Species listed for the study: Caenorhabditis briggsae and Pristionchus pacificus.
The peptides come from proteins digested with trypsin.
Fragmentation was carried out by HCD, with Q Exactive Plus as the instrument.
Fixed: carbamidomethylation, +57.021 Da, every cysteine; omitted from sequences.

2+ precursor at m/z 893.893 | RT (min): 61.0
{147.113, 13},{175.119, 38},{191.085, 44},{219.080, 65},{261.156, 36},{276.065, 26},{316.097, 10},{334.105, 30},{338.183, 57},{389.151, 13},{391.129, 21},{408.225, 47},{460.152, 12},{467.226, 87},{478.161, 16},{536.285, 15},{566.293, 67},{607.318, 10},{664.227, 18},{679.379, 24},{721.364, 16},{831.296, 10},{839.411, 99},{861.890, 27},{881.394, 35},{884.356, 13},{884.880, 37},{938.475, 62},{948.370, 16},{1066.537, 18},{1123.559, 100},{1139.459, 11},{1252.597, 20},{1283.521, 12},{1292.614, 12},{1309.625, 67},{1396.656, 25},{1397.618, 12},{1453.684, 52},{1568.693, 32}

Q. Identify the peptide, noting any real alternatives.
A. M[+15.9949]ADGSGEGQVCIVEYR
Match confidence: near certain, 99%
Could also be: none found

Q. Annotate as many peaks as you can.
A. y1 (175.119); a2 (191.085); b2 (219.080); b3-H2O (316.097); b3 (334.105); y2 (338.183); b4 (391.129); b5-H2O (460.152); y3 (467.226); b5 (478.161); y4 (566.293); b7 (664.227); y5 (679.379); b9-H2O (831.296); y6 (839.411); prec-CH4SO^2+ (861.890); prec-H2O^2+ (884.880); y7 (938.475); b10 (948.370); y8 (1066.537); y9 (1123.559); y10 (1252.597); y11 (1309.625); y12 (1396.656); y13 (1453.684); y14 (1568.693)

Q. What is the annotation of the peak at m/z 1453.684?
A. What appears at m/z 1453.684 is y13, namely the last 13 residues (GSGEGQVCIVEYR), charge 1+.

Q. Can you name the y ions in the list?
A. y1, y2, y3, y4, y5, y6, y7, y8, y9, y10, y11, y12, y13 and y14.

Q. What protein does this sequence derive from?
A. Large ribosomal subunit protein uL10 (WBGene00112025, A0A8R1UDX0, Pristionchus pacificus), residues 519 to 534 (other genes whose proteins hold it: 1).